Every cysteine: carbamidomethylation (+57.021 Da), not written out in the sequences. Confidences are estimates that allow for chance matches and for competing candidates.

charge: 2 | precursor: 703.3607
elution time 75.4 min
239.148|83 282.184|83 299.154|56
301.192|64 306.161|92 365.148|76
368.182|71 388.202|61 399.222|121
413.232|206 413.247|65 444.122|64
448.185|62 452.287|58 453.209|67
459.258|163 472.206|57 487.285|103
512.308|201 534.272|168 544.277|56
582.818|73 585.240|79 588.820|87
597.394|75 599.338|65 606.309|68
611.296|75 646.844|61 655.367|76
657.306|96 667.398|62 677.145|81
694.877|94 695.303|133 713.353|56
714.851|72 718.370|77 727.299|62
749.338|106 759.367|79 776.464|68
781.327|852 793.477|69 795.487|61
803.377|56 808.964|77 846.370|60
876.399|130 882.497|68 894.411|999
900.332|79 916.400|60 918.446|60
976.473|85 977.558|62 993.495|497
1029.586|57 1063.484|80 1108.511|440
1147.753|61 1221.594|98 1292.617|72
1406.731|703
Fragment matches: y2 at 306.16, y3-NH3 at 388.20, internal ALDV at 399.22, b4 at 413.25, b5 at 512.31, y4 at 534.27, y10 2+ at 611.30, y6 at 781.33, y7-H2O at 876.40, y7 at 894.41, y8-NH3 at 976.47, y8 at 993.50, y9 at 1108.51, y10 at 1221.59, y11 at 1292.62
Best candidate: LALDVLSCEVMR (prob. 0.99)
Elemental formula: C59H104N16O19S2
Monoisotopic mass: 1404.7105 Da
Neutral mass: 1404.707 Da
Stretches of unproven order: S7-C8, E9-V10, M11-R12

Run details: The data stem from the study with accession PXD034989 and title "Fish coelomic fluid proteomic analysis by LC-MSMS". Digest: trypsin. Spectra from timsTOF Pro.